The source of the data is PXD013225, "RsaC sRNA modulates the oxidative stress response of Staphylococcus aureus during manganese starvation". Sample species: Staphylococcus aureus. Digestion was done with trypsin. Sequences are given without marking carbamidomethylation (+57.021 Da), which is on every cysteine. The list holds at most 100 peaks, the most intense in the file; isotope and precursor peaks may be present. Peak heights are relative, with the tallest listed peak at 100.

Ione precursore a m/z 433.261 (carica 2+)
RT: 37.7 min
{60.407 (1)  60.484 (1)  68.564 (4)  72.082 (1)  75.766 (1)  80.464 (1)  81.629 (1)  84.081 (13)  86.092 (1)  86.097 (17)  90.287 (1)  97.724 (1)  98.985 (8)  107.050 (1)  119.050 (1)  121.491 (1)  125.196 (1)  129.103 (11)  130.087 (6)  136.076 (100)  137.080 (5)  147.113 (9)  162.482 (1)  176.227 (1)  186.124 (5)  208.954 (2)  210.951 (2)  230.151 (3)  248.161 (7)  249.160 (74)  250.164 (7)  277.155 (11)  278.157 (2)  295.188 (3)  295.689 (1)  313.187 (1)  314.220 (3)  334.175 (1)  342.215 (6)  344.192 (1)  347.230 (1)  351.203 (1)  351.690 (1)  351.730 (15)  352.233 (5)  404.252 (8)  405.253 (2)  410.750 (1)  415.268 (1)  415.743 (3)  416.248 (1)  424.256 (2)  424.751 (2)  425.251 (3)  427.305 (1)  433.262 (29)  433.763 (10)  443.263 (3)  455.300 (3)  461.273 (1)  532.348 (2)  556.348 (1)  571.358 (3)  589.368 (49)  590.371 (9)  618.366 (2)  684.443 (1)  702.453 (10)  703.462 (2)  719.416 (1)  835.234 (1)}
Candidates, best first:
1) YLGKGVTK [near certain]
Modified residues: none | Formula: C40H68N10O11 | Calculated mass: 864.5069 Da | Intensity explained: 89% | Backbone bonds with an ion: 7 of 7 | Precursor neutral mass: 864.507 Da
Peaks accounted for:
136.076 Y immonium
249.160 a2
589.368 y6
433.262 p(2+)
86.097 L/I immonium
351.730 y7(2+)
84.081 K-NH3 immonium
277.155 b2
129.103 y1-H2O
433.763 p(2+) 13C
702.453 y7
590.371 a6
147.113 y1
404.252 y4
248.161 y2
250.164 a2 13C
342.215 int(GKGV)
130.087 y1-NH3
186.124 int(GK)
137.080 Y immonium 13C
352.233 y7(2+) 13C
571.358 y6-H2O
295.188 y6(2+)
230.151 y2-H2O
532.348 y5
703.462 y7 13C
424.751 p-NH3(2+)
405.253 y4 13C
278.157 b2 13C
424.256 p-H2O(2+)
618.366 b6
295.689 y6(2+) 13C
684.443 y7-H2O
347.230 y3
719.416 b7
334.175 b3
351.203 b7-H2O(2+)
72.082 V immonium